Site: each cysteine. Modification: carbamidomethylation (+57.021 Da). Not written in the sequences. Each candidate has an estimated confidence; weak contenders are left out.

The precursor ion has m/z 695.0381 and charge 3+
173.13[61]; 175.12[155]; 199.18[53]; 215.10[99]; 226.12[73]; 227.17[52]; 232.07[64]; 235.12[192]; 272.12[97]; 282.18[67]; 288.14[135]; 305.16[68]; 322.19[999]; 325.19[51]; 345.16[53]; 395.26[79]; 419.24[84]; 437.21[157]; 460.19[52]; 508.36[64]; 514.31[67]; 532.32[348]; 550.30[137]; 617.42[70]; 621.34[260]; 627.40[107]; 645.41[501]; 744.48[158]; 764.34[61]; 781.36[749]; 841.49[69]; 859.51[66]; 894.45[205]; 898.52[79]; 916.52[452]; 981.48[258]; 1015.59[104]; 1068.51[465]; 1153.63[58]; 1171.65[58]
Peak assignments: 322.19: y2; 781.36: y6; 645.41: b6; 1068.51: y9; 916.52: b9; 532.32: b5; 621.34: y5; 981.48: y8; 894.45: y7; 235.12: b2; 744.48: b7; 437.21: y3; 175.12: y1; 550.30: y4; 288.14: b3-H2O; 627.40: b6-H2O; 1015.59: b10; 215.10: VD internal; 272.12: VDG internal; 419.24: b4; 395.26: PALL internal; 898.52: b9-H2O; 617.42: a6; 841.49: b8-H2O; 305.16: y2-NH3; 514.31: b5-H2O; 282.18: PAL internal; 859.51: b8; 232.07: CA internal; 764.34: y6-NH3; 1171.65: b12-H2O; 345.16: ICA internal; 199.18: LL-CO internal; 460.19: CALD internal; 227.17: LL internal
Proposed sequence: HPALLIVDGVSSICALDFR
Probability correct: 99%
Elemental formula: C93H151N25O27S | Calculated monoisotopic mass: 2082.0932 Da | Precursor mass error: -0.3 ppm | Bonds covered: 16 of 18 | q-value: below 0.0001 | Measured neutral mass: 2082.092 Da | Residues whose order the peaks leave open: H1-P2, A3-L4

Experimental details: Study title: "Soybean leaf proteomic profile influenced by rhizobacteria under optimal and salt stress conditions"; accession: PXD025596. The origin of the sample is Glycine max. Conditions of this sample: material: leaf; setting: growth chamber, vermiculite; time: 28 days after planting. For digestion, trypsin was used. Instrument of acquisition: Q Exactive HF.